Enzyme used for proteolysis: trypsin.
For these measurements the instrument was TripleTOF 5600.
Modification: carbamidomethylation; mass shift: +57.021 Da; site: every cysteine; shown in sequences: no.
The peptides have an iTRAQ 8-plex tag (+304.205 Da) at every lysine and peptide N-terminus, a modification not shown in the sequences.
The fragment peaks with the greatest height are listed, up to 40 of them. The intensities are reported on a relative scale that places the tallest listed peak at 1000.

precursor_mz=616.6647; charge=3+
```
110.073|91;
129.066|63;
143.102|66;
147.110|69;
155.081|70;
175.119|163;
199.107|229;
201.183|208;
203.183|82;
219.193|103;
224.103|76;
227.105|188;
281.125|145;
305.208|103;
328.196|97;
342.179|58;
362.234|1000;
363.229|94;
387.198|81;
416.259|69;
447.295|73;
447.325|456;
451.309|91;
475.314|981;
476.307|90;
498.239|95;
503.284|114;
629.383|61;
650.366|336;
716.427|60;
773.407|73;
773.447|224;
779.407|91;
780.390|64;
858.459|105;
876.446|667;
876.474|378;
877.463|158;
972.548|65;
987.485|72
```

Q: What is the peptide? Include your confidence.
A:
- GIPGSGAQPEFSAGIR: 0.99

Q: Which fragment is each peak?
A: 362.234 is b1 | 475.314 is b2 | 876.446 is y8 | 447.325 is a2 | 650.366 is y6 | 199.107 is internal PE-CO | 773.447 is b6 | 227.105 is internal PE | 175.119 is y1 | 503.284 is y5 | 858.459 is y8-H2O | 328.196 is y3-NH3 | 779.407 is y7 | 987.485 is y9-NH3 | 155.081 is internal PG | 416.259 is y4 | 972.548 is b8 | 129.066 is internal GA | 629.383 is b4 | 716.427 is b5